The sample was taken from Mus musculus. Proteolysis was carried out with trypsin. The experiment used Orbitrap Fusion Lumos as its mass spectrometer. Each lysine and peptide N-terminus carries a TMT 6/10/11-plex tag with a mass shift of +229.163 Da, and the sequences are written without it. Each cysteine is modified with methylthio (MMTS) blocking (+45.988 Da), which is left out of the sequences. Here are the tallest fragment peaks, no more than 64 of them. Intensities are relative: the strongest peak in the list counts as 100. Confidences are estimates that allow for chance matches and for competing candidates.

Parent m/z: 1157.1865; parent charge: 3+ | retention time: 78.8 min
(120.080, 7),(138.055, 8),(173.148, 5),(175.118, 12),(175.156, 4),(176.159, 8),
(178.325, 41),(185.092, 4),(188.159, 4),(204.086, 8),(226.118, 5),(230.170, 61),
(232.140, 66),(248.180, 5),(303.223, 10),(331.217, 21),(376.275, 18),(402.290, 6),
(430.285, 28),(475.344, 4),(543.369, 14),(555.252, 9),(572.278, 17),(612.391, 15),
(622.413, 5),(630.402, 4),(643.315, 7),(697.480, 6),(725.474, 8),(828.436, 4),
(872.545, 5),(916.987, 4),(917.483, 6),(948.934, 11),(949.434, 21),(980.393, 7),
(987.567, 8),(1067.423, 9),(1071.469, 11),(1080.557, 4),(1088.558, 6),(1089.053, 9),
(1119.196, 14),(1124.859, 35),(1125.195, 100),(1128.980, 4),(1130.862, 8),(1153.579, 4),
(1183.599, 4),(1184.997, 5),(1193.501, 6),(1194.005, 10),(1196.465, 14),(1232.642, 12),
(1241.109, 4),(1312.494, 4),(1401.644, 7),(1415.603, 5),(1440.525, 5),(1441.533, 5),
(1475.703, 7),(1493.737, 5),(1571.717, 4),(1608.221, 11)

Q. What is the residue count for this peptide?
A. It has 26 residues.

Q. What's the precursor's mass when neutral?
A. 3468.538 Da, obtained as 3 × (m/z − 1.00728).

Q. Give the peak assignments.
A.
  175.118 y1 +R
  232.140 y2 +G
  572.278 y5 +PQD
  643.315 y6 +A
  980.393 y9 +STC
  1067.423 y10 +S
  1196.465 y11 +E
  1440.525 y13 +ED
  948.934 y15^2 +KV
  331.217 b1 +T
  430.285 b2 +V
  543.369 b3 +L
  555.252 y5-17
  612.391 b4-98
  725.474 b5-98
  872.545 b6-98
  987.567 b7-98
  1475.703 b11-98
  916.987 b12-98^2
  1088.558 b15-98^2
  303.223 a1
  402.290 a2
  120.080 imm. F
  230.170 whole tag
  917.483 b12-98^2 M+1
  949.434 y15^2 M+1
  1089.053 b15-98^2 M+1
  1441.533 y13 M+1

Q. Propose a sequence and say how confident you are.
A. TVLS(+79.97)LFDEDEDKVEDESSTCAPQDGR
Probability correct: 99%

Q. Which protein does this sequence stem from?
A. WASH complex subunit 2 (Washc2, Q6PGL7), residues 795 to 820.

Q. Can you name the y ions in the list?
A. y1, y2, y5, y6, y9, y10, y11, y13 and y15.

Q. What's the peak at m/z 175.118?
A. m/z 175.118, ion y1, the last residue (R), charge 1+.

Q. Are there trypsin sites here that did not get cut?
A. It contains 1, located after K12.